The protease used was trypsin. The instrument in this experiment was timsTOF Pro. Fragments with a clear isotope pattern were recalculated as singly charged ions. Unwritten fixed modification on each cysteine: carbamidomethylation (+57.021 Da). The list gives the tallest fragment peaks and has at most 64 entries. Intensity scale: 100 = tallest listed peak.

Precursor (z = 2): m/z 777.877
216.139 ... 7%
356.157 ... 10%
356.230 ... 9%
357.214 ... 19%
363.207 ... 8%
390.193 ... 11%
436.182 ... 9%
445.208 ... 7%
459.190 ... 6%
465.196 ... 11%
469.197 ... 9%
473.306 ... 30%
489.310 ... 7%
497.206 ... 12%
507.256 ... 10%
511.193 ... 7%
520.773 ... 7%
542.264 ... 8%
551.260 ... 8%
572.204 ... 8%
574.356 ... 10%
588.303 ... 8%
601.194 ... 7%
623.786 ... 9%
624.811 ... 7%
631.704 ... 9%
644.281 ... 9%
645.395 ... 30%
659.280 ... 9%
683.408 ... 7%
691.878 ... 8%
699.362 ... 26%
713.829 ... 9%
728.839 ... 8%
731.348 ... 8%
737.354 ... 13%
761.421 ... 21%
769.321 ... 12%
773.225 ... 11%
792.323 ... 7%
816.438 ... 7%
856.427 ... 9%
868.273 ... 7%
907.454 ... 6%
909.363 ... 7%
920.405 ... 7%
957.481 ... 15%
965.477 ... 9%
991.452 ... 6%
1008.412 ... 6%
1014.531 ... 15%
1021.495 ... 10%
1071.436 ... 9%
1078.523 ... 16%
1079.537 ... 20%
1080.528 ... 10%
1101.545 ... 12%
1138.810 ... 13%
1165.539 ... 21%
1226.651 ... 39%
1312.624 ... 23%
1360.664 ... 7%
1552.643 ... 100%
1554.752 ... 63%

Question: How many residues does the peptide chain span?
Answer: Residue count: 15.

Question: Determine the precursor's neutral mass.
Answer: 1553.739 Da, obtained as 2 × (m/z − 1.00728).

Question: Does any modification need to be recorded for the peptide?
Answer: Reportable modification: yes; oxidation on M8.

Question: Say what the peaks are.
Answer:
y3-H2O	356.230
y3-NH3	357.214
y4	473.306
y5	574.356
y6	645.395
y8	907.454
y10	1021.495
y11	1078.523
y12-CH4SO	1101.545
y12	1165.539
y13	1312.624
precursor	1554.752

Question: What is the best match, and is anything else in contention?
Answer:
  LEFSGGGM[Oxidation]DATVQVK | 0.99